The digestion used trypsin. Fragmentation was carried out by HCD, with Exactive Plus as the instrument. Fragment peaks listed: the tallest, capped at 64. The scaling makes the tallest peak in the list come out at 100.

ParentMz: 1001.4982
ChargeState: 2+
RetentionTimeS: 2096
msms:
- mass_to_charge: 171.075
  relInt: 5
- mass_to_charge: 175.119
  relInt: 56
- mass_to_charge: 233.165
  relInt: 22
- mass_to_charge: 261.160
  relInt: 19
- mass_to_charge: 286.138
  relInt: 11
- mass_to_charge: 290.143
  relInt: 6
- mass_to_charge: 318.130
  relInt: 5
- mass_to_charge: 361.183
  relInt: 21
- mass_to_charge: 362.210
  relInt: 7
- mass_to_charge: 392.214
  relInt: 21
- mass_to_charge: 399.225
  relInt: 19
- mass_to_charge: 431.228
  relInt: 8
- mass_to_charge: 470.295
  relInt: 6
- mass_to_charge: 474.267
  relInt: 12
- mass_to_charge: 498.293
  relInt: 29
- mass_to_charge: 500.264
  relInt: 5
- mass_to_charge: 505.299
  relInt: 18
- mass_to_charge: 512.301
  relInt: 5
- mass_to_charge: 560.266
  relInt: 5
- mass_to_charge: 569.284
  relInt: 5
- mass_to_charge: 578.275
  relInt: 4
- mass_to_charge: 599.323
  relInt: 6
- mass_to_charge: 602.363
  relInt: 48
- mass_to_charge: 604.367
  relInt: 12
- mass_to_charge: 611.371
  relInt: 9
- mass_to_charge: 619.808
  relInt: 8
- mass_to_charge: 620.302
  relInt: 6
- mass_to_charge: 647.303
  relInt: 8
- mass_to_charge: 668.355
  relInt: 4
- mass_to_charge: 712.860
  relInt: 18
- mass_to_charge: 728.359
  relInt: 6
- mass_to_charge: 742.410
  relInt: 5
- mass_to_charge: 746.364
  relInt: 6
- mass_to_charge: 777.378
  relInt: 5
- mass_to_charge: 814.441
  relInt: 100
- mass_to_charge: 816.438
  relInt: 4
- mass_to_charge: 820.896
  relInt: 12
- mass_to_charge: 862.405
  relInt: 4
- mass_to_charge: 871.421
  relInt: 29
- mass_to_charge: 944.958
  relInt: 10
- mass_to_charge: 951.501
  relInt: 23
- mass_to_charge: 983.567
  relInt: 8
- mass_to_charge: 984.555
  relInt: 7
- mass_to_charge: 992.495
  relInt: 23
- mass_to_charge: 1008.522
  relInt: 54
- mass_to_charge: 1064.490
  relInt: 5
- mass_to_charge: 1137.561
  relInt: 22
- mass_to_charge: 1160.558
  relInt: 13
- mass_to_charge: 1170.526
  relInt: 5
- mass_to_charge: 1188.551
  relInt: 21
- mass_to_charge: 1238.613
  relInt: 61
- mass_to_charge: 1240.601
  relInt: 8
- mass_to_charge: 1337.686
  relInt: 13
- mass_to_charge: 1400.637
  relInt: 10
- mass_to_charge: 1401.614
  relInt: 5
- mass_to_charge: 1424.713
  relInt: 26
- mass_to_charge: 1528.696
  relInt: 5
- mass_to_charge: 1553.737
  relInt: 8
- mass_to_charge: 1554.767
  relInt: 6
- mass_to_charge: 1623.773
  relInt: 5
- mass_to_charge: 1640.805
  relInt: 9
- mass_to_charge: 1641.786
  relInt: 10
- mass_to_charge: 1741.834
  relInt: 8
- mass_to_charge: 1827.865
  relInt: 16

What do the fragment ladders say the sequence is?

The precursor at m/z 1001.4982 with charge 2+ has a neutral mass of 2000.982 Da.

y series, read from the C-terminus, starting from water plus a proton (19.018):
y1 175.119: +156.101 = R
y2 290.143: +115.024 = D
y3 361.183: +71.040 = A
y4 474.267: +113.084 = L/I
y5 602.363: +128.096 = K
y7 814.441: +212.078 = a mass that would fit D + P
y8 951.501: +137.060 = H
y9 1008.522: +57.021 = G
y10 1137.561: +129.039 = E
y11 1238.613: +101.052 = T
y12 1337.686: +99.073 = V
y13 1424.713: +87.027 = S
y(n) 1741.834: +317.121 = a mass that would fit M + W
Gap from the last y ion to MH+: 260.16 = a mass that would fit F + L/I

b series, read from the N-terminus, starting from a proton (1.007):
b2 261.160: +260.153 = a mass that would fit F + L/I
b3 362.210: +101.050 = T
b(n) 1188.551: +826.341 = a gap, left open
b(n) 1400.637: +212.086 = a mass that would fit D + P
b(n) 1827.865: +427.228 = a gap, left open
Delta (MH+ - H2O - last b): 156.11 = R

b 362.210 plus y 1424.713 differs from the neutral mass plus two protons by 216.07 = a mass that would fit D + T, or E + S

These steps get as far as <260.153>T<216.07>SVTEGH<212.086>KLADR, leaving the gaps open. Any L could be I.

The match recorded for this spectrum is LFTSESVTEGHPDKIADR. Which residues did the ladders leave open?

LF weighs 260.152, for the gap of 260.153.
SE weighs 216.075, for the gap of 216.07.
PD weighs 212.080, for the gap of 212.086.
The peptide's calculated mass is 2000.980 Da.

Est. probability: 0.99
Assigned peaks: y1 at 175.119, a2 at 233.165, b2 at 261.160, y2 at 290.143, internal TSE at 318.130, y3 at 361.183, b3 at 362.210, b4-H2O at 431.228, y4 at 474.267, b5-H2O at 560.266, y10(2+) at 569.284, y5 at 602.363, y11(2+) at 619.808, b6-H2O at 647.303, y13(2+) at 712.860, b7-H2O at 746.364, y14(2+) at 777.378, y7 at 814.441, y15(2+) at 820.896, y16(2+) at 871.421, y17(2+) at 944.958, y8 at 951.501, prec-H2O(2+) at 992.495, y9 at 1008.522, y10 at 1137.561, a11 at 1160.558, b11 at 1188.551, y11 at 1238.613, y12 at 1337.686, b13 at 1400.637, y13 at 1424.713, y16 at 1741.834, b17 at 1827.865